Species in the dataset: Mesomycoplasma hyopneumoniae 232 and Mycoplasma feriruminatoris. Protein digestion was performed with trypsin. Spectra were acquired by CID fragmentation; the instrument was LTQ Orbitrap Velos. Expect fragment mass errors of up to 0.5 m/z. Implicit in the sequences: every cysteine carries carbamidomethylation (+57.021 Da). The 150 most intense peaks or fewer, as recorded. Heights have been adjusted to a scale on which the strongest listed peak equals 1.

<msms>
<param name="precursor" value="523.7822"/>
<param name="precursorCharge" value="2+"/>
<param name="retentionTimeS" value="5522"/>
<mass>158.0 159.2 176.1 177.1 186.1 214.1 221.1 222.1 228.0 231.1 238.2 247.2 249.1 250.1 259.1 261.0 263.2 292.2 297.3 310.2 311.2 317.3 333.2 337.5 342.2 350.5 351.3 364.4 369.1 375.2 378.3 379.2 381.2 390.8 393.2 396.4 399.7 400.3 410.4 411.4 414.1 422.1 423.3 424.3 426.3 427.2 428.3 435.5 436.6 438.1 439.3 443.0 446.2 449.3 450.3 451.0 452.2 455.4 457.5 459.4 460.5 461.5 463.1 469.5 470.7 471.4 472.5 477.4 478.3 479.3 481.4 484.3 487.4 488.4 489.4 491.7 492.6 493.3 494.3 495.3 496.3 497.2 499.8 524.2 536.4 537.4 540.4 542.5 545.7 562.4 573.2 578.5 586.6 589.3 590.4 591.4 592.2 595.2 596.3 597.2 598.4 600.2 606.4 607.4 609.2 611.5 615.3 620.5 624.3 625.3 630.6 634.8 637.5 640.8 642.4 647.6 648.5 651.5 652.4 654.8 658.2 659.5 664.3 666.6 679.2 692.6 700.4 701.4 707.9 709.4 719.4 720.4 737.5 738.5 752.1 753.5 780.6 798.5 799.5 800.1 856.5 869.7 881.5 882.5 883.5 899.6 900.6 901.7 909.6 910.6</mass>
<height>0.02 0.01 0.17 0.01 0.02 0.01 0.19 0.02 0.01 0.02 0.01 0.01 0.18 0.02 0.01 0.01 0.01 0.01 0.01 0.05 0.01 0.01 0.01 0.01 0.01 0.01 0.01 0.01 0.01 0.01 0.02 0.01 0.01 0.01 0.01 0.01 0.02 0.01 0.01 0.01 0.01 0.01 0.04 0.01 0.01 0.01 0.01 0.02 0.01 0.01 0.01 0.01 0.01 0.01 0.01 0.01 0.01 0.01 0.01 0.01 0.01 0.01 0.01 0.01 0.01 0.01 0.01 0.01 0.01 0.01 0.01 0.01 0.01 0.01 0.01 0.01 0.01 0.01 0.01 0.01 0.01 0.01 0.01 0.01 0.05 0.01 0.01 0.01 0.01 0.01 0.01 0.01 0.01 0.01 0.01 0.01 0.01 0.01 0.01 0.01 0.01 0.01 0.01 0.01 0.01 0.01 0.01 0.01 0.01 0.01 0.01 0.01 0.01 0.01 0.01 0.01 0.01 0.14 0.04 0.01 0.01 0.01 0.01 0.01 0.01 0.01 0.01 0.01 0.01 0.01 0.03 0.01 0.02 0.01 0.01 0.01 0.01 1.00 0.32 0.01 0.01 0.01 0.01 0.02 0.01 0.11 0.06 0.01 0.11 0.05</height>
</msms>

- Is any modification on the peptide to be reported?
  The answer is no.

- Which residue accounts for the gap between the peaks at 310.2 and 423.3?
  The residue mass of leucine or isoleucine (L/I) is 113.1, which matches the gap of 113.1.

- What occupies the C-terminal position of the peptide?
  K, lysine.

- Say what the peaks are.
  {"310.2": "y2 +YK", "423.3": "y3 +L", "536.4": "y4 +L", "651.5": "y5 +D", "798.5": "y6 +F", "399.7": "y6++", "899.6": "y7 +T", "249.1": "b2 +FT", "231.1": "b2-H2O", "719.4": "b6-H2O", "221.1": "a2", "424.3": "y3 M+1", "537.4": "y4 M+1", "652.4": "y5 M+1", "720.4": "b6-H2O M+1", "799.5": "y6 M+1"}

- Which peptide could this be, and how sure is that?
  FTFDLLYK
Chance of being right: 99%

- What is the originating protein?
  ribonucleoside-diphosphate reductase (nrdF, Q601P5, Mesomycoplasma hyopneumoniae), residues 255 to 262.

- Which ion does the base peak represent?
  At m/z 798.5 the ion is y6, which denotes the last 6 residues (FDLLYK), charge 1+.

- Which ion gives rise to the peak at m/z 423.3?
  m/z 423.3, ion y3, the last 3 residues (LYK), charge 1+.

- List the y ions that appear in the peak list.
  y2, y3, y4, y5, y6 and y7.